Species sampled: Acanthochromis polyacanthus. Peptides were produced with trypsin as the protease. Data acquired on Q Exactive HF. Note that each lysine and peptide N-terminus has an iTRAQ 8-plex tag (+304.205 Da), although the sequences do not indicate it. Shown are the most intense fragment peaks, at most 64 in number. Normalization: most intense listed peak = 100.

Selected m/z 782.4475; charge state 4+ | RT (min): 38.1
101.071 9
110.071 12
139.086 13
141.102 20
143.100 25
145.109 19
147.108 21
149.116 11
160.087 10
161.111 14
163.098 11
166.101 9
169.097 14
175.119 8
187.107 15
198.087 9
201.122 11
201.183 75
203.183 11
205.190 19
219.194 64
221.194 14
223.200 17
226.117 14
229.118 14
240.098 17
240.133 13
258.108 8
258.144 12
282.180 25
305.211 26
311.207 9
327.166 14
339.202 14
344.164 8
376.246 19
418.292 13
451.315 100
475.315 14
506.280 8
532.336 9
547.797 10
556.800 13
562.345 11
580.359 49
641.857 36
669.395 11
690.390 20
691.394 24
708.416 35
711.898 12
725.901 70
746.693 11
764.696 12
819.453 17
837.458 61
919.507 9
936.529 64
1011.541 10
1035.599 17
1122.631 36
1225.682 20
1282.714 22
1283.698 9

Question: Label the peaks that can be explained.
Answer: 101.071 imm Q, 110.071 imm H, 141.102 int PA-28, 169.097 int PA, 187.107 int SV, 201.122 int IS, 226.117 int GPA, 229.118 int VE, 240.098 int EQ-18, 240.133 int SGI-18, 258.108 int EQ, 258.144 int SGI, 282.180 int PAL, 305.211 tag ion, 339.202 int LGPA, 376.246 b1, 451.315 y1, 475.315 b2, 506.280 b7(2+), 532.336 b3, 547.797 b8-18(2+), 556.800 b8(2+), 562.345 y2-18, 580.359 y2, 641.857 b10(2+), 669.395 b4, 690.390 b11(2+), 691.394 y3-17, 708.416 y3, 725.901 b12(2+), 819.453 y4-18, 837.458 y4, 919.507 y5-17, 936.529 y5, 1011.541 b7, 1035.599 y6, 1122.631 y7, 1225.682 b9, 1282.714 b10

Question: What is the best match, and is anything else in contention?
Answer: AVGHINDTLGPALIASGISVVEQEK, probability 0.99

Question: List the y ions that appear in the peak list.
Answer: y1, y2, y3, y4, y5, y6 and y7.

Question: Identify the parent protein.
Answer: phosphopyruvate hydratase (A0A3Q1FKE7), residues 65 to 89.